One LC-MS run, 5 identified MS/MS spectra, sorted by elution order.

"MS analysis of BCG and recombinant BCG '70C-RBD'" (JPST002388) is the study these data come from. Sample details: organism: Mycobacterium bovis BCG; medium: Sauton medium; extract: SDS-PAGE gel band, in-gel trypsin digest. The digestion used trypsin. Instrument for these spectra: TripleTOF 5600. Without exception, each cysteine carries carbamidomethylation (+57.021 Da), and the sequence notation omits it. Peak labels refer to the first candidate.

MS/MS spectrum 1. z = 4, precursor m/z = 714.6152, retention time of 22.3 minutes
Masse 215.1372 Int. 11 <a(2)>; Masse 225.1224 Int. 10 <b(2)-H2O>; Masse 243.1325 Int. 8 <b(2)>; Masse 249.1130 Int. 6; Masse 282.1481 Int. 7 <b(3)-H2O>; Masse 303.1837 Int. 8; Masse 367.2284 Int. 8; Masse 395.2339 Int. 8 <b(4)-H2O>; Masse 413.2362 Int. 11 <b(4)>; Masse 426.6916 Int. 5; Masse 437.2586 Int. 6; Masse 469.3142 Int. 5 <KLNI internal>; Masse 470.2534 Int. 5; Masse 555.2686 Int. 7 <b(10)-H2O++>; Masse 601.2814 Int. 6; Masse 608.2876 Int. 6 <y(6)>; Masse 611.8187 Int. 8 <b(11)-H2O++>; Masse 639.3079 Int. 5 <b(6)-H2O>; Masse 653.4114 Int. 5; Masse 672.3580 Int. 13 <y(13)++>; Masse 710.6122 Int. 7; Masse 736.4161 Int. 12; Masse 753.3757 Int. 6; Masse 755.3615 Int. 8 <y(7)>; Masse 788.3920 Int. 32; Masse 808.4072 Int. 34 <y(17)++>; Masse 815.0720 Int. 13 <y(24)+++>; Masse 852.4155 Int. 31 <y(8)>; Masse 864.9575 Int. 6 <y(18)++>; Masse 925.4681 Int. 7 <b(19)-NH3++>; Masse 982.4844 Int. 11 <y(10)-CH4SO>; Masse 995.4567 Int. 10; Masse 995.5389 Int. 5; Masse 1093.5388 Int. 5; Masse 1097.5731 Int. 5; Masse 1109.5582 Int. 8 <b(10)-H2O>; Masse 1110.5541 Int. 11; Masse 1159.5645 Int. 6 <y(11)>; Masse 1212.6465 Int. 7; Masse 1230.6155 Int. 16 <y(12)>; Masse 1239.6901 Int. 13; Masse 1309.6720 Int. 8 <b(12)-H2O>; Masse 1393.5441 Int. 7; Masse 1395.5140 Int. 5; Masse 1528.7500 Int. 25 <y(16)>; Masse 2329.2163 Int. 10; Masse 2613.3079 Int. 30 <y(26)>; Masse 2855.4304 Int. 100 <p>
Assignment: ELGIDEDKLNISGGAIALGHPFGM[+15.9949]TGAR
Confidence: 90%
Other contenders: n/a
Mods: oxidation on M24 | Molecular formula: C123H199N35O41S | Error: +1.2 ppm | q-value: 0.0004

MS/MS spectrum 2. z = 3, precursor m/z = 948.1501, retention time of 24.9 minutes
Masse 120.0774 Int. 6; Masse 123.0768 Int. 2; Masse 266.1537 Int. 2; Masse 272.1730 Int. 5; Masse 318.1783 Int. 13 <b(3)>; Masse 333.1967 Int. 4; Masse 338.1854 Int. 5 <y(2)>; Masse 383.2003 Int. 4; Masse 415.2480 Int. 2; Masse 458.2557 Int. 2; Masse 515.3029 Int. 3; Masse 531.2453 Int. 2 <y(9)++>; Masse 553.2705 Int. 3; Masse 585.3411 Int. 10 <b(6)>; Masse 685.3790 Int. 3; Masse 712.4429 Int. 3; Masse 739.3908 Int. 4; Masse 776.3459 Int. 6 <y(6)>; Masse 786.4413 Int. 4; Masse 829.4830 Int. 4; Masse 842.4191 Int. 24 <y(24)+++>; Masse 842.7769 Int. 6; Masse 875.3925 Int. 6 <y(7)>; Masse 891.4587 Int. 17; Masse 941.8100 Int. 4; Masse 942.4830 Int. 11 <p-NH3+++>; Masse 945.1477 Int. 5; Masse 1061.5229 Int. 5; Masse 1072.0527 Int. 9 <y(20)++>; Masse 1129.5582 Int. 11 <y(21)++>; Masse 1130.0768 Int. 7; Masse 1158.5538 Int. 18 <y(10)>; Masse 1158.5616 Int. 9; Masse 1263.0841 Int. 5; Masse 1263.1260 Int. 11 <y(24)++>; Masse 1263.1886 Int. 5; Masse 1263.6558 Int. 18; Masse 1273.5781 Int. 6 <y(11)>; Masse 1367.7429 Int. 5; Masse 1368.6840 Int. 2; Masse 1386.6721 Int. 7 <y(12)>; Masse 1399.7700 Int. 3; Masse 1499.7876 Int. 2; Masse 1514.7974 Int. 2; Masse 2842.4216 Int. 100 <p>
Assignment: GIFPAVDPLASSSTILDPSVVGDEHYR
Confidence: 90%
Other contenders: n/a
Mods: none | Molecular formula: C127H196N32O42 | Error: +3.5 ppm | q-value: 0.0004

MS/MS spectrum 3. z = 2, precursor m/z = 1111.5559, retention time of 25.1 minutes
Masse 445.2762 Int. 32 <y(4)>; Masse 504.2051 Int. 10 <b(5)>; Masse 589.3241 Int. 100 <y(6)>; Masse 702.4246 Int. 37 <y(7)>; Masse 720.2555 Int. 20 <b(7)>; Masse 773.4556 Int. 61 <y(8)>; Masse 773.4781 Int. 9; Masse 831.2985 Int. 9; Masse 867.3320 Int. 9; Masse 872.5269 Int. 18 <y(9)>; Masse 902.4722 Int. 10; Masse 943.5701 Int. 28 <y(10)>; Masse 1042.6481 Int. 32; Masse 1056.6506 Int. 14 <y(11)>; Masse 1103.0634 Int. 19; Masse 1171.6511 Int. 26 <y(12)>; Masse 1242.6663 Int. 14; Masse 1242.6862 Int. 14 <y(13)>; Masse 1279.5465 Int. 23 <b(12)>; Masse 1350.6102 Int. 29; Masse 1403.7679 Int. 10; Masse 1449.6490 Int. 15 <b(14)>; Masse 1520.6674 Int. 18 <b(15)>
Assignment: SGETEDTM[+15.9949]IADLAVAIGSGQIK
Confidence: 90%
Other contenders: n/a
Mods: oxidation on M8 | Molecular formula: C92H156N24O37S | Error: +8.5 ppm | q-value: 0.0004

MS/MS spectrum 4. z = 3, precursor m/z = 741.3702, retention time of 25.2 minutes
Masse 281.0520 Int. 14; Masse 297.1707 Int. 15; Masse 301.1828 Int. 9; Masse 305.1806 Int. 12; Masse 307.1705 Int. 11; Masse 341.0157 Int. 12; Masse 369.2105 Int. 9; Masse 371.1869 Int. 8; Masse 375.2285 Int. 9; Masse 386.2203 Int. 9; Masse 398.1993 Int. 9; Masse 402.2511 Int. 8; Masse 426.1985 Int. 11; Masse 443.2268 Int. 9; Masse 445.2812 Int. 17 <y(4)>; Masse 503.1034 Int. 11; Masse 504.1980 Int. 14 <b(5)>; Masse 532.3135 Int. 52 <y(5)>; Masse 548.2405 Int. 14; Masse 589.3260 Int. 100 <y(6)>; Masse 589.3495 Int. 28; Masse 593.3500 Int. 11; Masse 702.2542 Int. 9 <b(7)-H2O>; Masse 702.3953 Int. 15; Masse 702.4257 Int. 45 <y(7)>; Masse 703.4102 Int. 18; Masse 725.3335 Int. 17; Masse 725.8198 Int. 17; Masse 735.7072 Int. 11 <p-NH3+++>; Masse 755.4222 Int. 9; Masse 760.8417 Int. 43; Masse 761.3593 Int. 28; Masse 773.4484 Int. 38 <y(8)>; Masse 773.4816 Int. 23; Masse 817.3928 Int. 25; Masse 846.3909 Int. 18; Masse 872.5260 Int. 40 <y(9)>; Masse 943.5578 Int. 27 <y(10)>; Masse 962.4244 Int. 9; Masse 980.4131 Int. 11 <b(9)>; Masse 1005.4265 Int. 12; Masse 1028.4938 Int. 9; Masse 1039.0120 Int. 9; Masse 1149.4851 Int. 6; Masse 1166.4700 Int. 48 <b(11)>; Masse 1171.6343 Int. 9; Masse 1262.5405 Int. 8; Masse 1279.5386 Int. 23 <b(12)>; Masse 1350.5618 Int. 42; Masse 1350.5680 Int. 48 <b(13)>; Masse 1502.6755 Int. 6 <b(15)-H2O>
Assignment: SGETEDTM[+15.9949]IADLAVAIGSGQIK
Confidence: 90%
Other contenders: n/a
Mods: oxidation on M8 | Molecular formula: C92H156N24O37S | Error: +4.7 ppm | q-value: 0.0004

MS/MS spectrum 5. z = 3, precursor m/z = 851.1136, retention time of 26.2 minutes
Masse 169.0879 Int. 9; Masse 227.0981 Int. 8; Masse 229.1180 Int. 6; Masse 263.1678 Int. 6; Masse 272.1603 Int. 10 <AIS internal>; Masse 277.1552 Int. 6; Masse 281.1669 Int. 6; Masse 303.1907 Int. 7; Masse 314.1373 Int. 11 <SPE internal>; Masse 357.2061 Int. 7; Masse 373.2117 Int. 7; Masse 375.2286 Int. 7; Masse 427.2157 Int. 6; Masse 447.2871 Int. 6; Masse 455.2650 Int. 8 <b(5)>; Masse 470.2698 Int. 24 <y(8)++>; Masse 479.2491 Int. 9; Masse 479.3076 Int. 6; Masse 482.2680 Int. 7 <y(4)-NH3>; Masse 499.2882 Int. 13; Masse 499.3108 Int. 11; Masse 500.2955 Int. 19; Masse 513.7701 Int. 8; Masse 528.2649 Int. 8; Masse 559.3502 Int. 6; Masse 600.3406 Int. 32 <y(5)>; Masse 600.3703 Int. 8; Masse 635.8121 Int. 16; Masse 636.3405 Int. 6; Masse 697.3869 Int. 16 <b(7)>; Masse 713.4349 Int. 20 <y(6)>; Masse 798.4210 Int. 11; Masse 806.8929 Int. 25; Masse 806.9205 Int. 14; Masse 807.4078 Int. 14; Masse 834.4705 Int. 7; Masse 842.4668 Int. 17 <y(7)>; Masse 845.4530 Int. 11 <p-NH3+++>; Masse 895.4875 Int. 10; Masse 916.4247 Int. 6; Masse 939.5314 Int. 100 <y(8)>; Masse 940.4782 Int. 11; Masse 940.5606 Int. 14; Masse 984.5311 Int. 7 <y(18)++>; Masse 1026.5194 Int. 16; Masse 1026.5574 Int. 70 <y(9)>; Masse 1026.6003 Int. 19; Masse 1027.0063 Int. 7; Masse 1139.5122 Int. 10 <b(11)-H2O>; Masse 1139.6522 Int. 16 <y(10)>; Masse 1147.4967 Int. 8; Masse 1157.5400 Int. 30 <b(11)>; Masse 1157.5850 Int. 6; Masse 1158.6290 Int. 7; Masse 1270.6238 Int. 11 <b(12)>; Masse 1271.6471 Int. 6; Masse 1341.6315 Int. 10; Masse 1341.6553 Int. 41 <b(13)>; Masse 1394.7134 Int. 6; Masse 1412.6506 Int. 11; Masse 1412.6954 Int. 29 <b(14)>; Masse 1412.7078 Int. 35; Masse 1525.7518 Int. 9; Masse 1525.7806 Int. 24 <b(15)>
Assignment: GVGLQELTDDELAAISPELTPQVR
Confidence: 99%
Other contenders: n/a
Mods: none | Molecular formula: C110H183N29O40 | Error: +0.5 ppm | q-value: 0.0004